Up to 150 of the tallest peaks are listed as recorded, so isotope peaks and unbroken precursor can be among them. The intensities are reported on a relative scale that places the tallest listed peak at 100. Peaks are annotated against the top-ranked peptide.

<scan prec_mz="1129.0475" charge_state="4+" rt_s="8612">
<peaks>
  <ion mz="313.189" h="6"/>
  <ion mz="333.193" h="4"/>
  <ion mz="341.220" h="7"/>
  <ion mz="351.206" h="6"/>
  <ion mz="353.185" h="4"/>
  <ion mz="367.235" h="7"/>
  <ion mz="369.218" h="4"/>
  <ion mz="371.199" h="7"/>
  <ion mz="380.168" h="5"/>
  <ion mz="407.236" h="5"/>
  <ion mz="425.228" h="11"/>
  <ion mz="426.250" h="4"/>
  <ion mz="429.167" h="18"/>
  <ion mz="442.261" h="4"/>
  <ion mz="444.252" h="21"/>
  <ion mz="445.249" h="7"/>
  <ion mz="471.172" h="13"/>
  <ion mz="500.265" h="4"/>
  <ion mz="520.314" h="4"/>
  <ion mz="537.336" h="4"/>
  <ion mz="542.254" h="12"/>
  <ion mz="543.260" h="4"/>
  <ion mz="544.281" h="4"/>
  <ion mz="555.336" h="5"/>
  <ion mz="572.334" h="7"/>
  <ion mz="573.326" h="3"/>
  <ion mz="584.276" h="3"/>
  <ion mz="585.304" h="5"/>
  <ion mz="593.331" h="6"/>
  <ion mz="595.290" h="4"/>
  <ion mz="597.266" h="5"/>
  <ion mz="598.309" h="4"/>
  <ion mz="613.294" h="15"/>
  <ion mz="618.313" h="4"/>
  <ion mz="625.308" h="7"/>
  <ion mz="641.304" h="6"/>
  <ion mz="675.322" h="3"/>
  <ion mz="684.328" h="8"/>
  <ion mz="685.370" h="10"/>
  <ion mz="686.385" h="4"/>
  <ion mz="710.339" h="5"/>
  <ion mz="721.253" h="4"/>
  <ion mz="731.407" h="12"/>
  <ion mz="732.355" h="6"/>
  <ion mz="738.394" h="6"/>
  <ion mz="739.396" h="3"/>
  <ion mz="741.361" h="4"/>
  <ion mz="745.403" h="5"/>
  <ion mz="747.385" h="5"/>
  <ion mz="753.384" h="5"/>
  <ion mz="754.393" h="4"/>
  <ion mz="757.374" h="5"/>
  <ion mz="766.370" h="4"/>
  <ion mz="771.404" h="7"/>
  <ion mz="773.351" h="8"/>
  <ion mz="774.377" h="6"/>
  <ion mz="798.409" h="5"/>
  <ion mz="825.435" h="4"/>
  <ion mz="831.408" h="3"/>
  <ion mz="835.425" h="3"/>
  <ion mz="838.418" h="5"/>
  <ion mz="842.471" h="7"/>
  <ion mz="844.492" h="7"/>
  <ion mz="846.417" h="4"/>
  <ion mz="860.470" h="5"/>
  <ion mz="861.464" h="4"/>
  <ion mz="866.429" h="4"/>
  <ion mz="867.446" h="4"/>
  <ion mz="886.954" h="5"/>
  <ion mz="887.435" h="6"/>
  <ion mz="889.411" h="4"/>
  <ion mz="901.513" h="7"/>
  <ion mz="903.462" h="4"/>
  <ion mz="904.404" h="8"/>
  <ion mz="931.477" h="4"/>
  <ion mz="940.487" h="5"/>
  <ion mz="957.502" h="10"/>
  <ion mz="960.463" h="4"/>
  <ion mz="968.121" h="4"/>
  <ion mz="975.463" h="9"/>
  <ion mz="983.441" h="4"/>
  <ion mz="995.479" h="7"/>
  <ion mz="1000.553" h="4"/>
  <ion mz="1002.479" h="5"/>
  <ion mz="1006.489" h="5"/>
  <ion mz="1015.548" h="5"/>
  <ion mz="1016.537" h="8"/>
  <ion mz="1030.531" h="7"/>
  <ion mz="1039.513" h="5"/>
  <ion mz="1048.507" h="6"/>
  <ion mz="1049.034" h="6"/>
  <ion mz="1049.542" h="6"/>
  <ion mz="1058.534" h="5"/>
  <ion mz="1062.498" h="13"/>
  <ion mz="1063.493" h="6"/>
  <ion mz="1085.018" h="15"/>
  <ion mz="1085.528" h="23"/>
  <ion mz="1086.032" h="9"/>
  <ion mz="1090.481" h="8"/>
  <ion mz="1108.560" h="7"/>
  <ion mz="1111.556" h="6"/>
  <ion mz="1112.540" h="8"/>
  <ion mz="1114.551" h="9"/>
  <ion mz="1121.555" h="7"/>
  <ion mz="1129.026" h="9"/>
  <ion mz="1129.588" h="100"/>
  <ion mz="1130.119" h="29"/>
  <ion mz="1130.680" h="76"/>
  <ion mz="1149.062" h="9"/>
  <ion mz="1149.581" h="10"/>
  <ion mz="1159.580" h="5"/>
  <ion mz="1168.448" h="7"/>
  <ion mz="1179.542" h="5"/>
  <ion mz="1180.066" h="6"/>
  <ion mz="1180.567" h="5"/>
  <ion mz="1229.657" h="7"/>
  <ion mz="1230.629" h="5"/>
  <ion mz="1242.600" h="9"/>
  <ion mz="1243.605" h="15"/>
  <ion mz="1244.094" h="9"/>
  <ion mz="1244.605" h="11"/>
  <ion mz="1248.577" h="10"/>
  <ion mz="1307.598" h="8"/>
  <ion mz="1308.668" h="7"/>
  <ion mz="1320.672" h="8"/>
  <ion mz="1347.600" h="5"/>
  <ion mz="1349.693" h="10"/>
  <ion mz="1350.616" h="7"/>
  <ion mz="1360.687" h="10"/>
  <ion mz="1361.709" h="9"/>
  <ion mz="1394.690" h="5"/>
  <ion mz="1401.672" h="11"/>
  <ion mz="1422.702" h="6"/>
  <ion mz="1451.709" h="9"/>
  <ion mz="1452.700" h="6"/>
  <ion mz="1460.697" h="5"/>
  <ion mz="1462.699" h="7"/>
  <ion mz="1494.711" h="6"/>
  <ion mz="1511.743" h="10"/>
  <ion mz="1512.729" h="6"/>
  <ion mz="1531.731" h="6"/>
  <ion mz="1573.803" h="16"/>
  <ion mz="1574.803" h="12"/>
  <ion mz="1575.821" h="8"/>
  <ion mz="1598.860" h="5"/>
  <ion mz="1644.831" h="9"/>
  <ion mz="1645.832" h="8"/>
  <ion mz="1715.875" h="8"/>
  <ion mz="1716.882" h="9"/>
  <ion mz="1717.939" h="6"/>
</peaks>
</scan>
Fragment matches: 444.252 = y_4; 572.334 = y_5; 1320.672 = y_11; 1048.507 = y_18^2; 1179.542 = y_20^2; 1243.605 = y_22^2; 1531.731 = y_27^2; 341.220 = b_3; 442.261 = b_4; 1394.690 = b_12; 1451.709 = b_13; 1039.513 = y_18-H2O^2; 537.336 = b_5-H2O; 842.471 = b_8-H2O; 1452.700 = b_13 isotope
Peptide candidates:
#1 QLVTLFSAPNYC[Carbamidomethyl]GEFDNAGAMMSVDETLMC[Carbamidomethyl]SFQILKPAEK [possible, 60%]
#2 another sequence or form [possible, 40%]
Neutral mass: 4512.161 Da

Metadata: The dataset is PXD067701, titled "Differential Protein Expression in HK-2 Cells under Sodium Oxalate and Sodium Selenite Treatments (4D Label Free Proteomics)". Organism(s): Homo sapiens. Experimental condition: strain: HK-2; material: cells. Proteins were cut into peptides with trypsin. The fragmentation method was HCD, and the measurements were made on Q Exactive.